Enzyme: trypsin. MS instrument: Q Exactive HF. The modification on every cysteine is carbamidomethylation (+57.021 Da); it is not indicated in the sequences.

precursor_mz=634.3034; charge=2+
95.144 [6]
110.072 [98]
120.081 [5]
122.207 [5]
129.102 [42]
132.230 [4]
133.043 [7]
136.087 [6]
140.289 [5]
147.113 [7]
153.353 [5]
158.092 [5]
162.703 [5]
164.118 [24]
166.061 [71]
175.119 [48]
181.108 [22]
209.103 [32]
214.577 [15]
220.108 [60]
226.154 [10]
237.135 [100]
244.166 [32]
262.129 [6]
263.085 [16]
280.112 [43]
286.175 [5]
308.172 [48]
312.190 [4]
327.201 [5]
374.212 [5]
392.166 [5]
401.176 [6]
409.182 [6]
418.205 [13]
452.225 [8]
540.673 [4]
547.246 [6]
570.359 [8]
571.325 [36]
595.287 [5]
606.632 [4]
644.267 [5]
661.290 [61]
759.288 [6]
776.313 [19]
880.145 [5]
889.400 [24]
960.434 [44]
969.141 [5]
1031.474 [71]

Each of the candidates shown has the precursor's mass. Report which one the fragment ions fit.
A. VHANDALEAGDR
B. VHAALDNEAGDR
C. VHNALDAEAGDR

B

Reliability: 99%
Labelled peaks:
110.072	H immonium
158.092	y1-NH3
175.119	y1
181.108	internal HA-CO
209.103	internal HA
237.135	b2
308.172	b3
401.176	y4-NH3
418.205	y4
547.246	y5
644.267	y6-NH3
661.290	y6
759.288	y7-NH3
776.313	y7
889.400	y8
960.434	y9
1031.474	y10